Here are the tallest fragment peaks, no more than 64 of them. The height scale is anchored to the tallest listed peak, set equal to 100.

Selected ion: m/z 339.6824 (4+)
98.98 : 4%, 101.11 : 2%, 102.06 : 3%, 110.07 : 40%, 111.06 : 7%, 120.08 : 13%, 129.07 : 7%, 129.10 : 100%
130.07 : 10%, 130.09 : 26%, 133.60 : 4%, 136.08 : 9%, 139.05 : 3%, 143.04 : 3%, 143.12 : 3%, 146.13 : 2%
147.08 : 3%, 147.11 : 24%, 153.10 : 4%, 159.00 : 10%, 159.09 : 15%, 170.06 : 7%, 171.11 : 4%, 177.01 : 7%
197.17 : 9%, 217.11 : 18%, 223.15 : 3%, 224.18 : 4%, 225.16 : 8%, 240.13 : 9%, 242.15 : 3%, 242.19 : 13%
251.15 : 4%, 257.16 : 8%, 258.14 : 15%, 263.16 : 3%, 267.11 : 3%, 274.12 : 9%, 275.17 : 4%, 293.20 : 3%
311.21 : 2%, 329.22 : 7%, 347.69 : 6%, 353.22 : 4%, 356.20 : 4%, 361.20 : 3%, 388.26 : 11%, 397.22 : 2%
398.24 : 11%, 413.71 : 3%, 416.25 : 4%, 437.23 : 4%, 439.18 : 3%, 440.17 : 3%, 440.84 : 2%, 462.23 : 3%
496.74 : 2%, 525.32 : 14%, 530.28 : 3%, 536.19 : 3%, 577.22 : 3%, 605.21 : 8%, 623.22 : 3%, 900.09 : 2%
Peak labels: 147.11 -> y1+ +K; 275.17 -> y2+ +Q; 388.26 -> y3+ +I; 525.32 -> y4+ +H; 263.16 -> y4++; 356.20 -> y5++ +W; 413.71 -> y6++ +D; 242.19 -> b2+ +KL; 329.22 -> b3+ +S; 416.25 -> b4+ +S; 129.10 -> y1-H2O+; 130.09 -> y1-NH3+; 257.16 -> y2-H2O+; 258.14 -> y2-NH3+; 347.69 -> y5-NH3++; 462.23 -> y7-NH3++; 224.18 -> b2-H2O+; 225.16 -> b2-NH3+; 311.21 -> b3-H2O+; 398.24 -> b4-H2O+; 101.11 -> a1+; 223.15 -> int(HI-CO); 242.15 -> int(IQ); 251.15 -> int(HI); 437.23 -> int(WHI); 439.18 -> int(DWH); 110.07 -> imm. H; 159.09 -> imm. W
Ranking:
#1 KLSSNDWHIQK (confident, 99%)
Cleavages seen: 9 of 10
Observed mass: 1354.700 Da
Residues whose order the peaks leave open: K1-L2

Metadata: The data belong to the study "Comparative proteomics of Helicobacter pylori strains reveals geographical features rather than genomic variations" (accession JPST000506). Protein digestion was performed with trypsin.